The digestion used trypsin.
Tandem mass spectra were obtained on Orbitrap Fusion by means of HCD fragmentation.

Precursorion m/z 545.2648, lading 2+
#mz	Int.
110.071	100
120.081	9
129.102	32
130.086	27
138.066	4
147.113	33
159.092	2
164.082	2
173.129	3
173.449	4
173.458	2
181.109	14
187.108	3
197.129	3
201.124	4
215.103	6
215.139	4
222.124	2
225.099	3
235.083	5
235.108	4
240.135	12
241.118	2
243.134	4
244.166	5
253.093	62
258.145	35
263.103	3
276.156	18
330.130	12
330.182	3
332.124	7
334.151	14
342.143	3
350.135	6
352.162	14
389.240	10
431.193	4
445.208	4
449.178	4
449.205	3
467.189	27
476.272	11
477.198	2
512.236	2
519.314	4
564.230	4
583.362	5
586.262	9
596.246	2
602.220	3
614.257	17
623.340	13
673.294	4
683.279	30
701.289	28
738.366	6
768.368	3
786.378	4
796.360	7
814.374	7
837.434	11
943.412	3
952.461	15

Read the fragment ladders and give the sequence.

Precursor m/z 545.2648, charge 2+, neutral mass 1088.515 Da.

y series, reading in from the C-terminus, initial value water plus a proton (19.018):
y1 147.113: +128.095 = K
y2 276.156: +129.043 = E
y3 389.240: +113.084 = L/I
y4 476.272: +87.032 = S
y5 623.340: +147.068 = F
y6 738.366: +115.026 = D
y7 837.434: +99.068 = V
y8 952.461: +115.027 = D
Beyond the last y ion, up to the whole peptide (MH+): 137.06 = H

We read the b series from the N-terminus, starting from a proton (1.007):
b2 253.093: +252.086 = tentatively D + H, order unknown
b3 352.162: +99.069 = V
b4 467.189: +115.027 = D
b5 614.257: +147.068 = F
b6 701.289: +87.032 = S
b7 814.374: +113.085 = L/I
b8 943.412: +129.038 = E
Last b ion to MH+ minus water: 128.10 = K

The sequence assigned to this spectrum is HDVDFSLEK, and its computed mass is 1088.514 Da. Caveat: nothing in these steps tells L from I.

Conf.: 99%
Fragment ions: 147.11 -> y1, 276.16 -> y2, 389.24 -> y3, 476.27 -> y4, 623.34 -> y5, 738.37 -> y6, 837.43 -> y7, 952.46 -> y8, 253.09 -> b2, 352.16 -> b3, 467.19 -> b4, 614.26 -> b5, 701.29 -> b6, 814.37 -> b7, 943.41 -> b8, 129.10 -> y1-H2O, 130.09 -> y1-NH3, 258.15 -> y2-H2O, 235.08 -> b2-H2O, 334.15 -> b3-H2O, 449.18 -> b4-H2O, 596.25 -> b5-H2O, 683.28 -> b6-H2O, 342.14 -> b6-H2O²⁺, 796.36 -> b7-H2O, 225.10 -> a2, 586.26 -> a5, 673.29 -> a6, 786.38 -> a7, 173.13 -> int SL-CO, 187.11 -> int DV-CO, 201.12 -> int SL, 215.10 -> int DV, 215.14 -> int LE-CO, 235.11 -> int FS, 243.13 -> int LE, 263.10 -> int DF, 330.13 -> int DVD, 332.12 -> int DFS-H2O, 350.14 -> int DFS, 449.21 -> int VDFS, 477.20 -> int DVDF, 110.07 -> imm H, 120.08 -> imm F